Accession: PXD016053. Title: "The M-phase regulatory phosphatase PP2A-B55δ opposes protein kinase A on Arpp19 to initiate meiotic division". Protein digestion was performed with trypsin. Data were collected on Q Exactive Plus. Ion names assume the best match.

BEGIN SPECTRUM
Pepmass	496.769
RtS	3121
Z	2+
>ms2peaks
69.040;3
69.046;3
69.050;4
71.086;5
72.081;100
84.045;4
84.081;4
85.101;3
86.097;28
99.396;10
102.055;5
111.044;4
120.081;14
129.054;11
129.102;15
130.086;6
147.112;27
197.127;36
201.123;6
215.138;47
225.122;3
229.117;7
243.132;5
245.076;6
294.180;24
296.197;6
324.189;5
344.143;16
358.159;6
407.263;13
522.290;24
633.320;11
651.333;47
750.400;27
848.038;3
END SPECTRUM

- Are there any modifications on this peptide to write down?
  No.

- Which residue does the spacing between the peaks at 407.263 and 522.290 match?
  With a residue mass of 115.027, aspartate (D) matches the gap of 115.027.

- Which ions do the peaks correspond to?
  147.112 (y1) | 294.180 (y2) | 407.263 (y3) | 522.290 (y4) | 651.333 (y5) | 750.400 (y6) | 243.132 (b2) | 129.102 (y1-H2O) | 130.086 (y1-NH3) | 633.320 (y5-H2O) | 225.122 (b2-H2O) | 324.189 (b3-H2O) | 102.055 (a1) | 215.138 (a2) | 201.123 (int VE-CO) | 229.117 (int VE) | 245.076 (int ED) | 344.143 (int VED) | 358.159 (int EDL) | 72.081 (immonium V) | 84.045 (immonium E-H2O) | 84.081 (immonium K-NH3) | 86.097 (immonium L/I) | 120.081 (immonium F)

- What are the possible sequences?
  ELVEDLFK - 99%

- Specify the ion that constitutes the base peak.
  For m/z 72.081, the assignment is immonium V: the immonium ion of valine.